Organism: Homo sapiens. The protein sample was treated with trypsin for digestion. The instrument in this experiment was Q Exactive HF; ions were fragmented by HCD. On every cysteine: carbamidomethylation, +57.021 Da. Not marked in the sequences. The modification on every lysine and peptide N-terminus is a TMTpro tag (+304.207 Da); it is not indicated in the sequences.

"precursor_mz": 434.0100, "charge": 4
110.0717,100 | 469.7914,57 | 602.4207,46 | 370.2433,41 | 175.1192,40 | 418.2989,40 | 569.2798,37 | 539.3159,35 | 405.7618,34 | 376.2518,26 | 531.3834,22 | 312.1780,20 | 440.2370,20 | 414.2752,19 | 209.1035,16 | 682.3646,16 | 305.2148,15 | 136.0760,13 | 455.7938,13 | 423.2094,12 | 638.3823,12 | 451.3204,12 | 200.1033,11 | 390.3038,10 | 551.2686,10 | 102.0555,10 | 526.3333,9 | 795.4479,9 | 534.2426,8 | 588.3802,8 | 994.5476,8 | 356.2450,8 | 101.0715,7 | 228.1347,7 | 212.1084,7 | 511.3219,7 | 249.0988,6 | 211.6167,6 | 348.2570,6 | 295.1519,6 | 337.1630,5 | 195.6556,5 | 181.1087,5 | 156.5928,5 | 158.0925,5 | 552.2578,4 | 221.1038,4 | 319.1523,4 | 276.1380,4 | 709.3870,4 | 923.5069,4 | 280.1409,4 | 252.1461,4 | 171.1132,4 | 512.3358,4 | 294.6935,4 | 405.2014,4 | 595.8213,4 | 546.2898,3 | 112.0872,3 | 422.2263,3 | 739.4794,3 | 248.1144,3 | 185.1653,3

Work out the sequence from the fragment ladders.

The precursor has m/z 434.0100 and charge 4+, which gives a neutral mass of 1732.011 Da.

The y ions, taken from the C-terminus, build up from water plus a proton (19.018):
y1 175.1192: +156.1014 = R
y2 312.1780: +137.0588 = H
y3 440.2370: +128.0590 = Q
y4 569.2798: +129.0428 = E
y5 682.3646: +113.0848 = L/I
y6 795.4479: +113.0833 = L/I
y7 923.5069: +128.0590 = Q
y8 994.5476: +71.0407 = A
From: last y ion; to: whole peptide (MH+); difference: 738.47 = a gap, left open

From the N-terminus, the b series, with one proton (1.007) as its origin:
b1 418.2989: +417.2916 = L/I with the terminal +304.21
b2 531.3834: +113.0845 = L/I
b3 602.4207: +71.0373 = A
b4 739.4794: +137.0587 = H

The assignment is IIAHAQLLEQHR, and calculation gives its mass as 1732.007 Da. Caveat: nothing in these steps tells L from I.

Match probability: 99%
Identified fragments:
ion	m/z
Imm-Q	101.0715
Imm-E	102.0555
Imm-H	110.0717
Imm-R-NH3	112.0872
y2^2+	156.5928
y1-NH3	158.0925
y1	175.1192
internal-AH-CO	181.1087
internal-AQ	200.1033
internal-AH	209.1035
y3-NH3^2+	212.1084
y4-H2O^2+	276.1380
internal-AHA	280.1409
y2-NH3	295.1519
cleaved tag	305.2148
y2	312.1780
internal-HAQ	337.1630
b4^2+	370.2433
a1	390.3038
b5^2+	405.7618
b1	418.2989
y3-H2O	422.2263
y3-NH3	423.2094
y3	440.2370
b6^2+	469.7914
b7^2+	526.3333
b2	531.3834
y4-H2O	551.2686
y4-NH3	552.2578
y4	569.2798
b3	602.4207
y5	682.3646
b4	739.4794
y6	795.4479
y7	923.5069
y8	994.5476